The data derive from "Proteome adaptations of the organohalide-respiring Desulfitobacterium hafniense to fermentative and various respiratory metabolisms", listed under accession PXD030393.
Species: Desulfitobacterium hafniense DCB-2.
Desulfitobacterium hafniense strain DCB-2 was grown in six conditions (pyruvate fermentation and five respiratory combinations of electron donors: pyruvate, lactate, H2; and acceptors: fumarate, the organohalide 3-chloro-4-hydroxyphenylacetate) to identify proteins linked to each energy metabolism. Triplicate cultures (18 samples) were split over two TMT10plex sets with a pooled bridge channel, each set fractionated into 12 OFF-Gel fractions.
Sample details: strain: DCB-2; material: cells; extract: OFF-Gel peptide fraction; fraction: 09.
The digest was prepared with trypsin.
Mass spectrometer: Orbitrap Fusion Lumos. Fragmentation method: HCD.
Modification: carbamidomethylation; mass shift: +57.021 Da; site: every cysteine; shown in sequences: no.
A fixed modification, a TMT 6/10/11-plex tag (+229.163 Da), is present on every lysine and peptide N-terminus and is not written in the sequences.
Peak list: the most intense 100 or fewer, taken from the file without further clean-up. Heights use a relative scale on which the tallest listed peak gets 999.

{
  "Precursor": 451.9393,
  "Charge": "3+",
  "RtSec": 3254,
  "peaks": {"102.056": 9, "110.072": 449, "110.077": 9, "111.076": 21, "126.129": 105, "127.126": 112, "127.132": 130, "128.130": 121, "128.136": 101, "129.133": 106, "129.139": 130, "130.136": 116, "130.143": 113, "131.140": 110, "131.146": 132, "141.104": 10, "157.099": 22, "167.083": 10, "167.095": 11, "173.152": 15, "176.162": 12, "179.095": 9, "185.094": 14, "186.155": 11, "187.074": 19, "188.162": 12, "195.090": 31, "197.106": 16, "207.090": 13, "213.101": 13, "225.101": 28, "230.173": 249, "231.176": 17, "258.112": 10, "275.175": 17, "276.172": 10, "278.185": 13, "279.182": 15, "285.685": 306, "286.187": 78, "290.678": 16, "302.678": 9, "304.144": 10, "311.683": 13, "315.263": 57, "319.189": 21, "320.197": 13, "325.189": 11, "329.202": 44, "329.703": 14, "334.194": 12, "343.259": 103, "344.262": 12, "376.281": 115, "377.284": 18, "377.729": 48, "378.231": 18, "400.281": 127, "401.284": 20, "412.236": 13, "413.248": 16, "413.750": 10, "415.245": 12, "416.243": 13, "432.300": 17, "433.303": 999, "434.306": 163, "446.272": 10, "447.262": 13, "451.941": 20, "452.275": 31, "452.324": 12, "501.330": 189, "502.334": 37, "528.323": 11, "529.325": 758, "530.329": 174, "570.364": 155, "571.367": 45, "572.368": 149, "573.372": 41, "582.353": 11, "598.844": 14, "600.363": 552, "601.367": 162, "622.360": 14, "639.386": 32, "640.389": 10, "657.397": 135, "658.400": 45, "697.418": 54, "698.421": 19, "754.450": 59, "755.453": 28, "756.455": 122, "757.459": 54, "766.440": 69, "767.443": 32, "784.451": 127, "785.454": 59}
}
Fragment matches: 376.281 -> y1; 433.303 -> y2; 570.364 -> y3; 285.685 -> y3++; 657.397 -> y4; 329.202 -> y4++; 754.450 -> y5; 377.729 -> y5++; 413.248 -> y6++; 343.259 -> b1; 400.281 -> b2; 529.325 -> b3; 600.363 -> b4; 697.418 -> b5; 784.451 -> b6; 639.386 -> y4-H2O; 320.197 -> y4-H2O++; 582.353 -> b4-H2O; 766.440 -> b6-H2O; 315.263 -> a1; 501.330 -> a3; 572.368 -> a4; 756.455 -> a6; 451.941 -> precursor+++; 157.099 -> int PS-CO; 167.083 -> int PS-H2O; 167.095 -> int HG-CO; 185.094 -> int PS; 187.074 -> int GE; 195.090 -> int HG; 197.106 -> int SH-CO; 207.090 -> int SH-H2O; 225.101 -> int SH; 258.112 -> int GEA; 102.056 -> immonium E; 110.072 -> immonium H; 230.173 -> intact tag; 126.129 -> reporter; 127.126 -> reporter; 127.132 -> reporter; 128.130 -> reporter; 128.136 -> reporter; 129.133 -> reporter; 129.139 -> reporter; 130.136 -> reporter; 130.143 -> reporter; 131.140 -> reporter; 131.146 -> reporter; 111.076 -> immonium H M+1; 231.176 -> intact tag M+1; 286.187 -> y3++ M+1; 329.703 -> y4++ M+1; 344.262 -> b1 M+1; 377.284 -> y1 M+1; 378.231 -> y5++ M+1; 401.284 -> b2 M+1; 413.750 -> y6++ M+1; 434.306 -> y2 M+1; 452.275 -> precursor+++ M+1; 502.334 -> a3 M+1; 530.329 -> b3 M+1; 571.367 -> y3 M+1; 573.372 -> a4 M+1; 601.367 -> b4 M+1; 640.389 -> y4-H2O M+1; 658.400 -> y4 M+1; 698.421 -> b5 M+1; 755.453 -> y5 M+1; 757.459 -> a6 M+1; 767.443 -> b6-H2O M+1; 785.454 -> b6 M+1
Sequence: LGEAPSHGK, 0.99
PTMs: only the fixed ones; Calculated monoisotopic mass: 1352.7818 Da; Bond coverage: 8 of 8; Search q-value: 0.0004; Precursor neutral mass: 1352.796 Da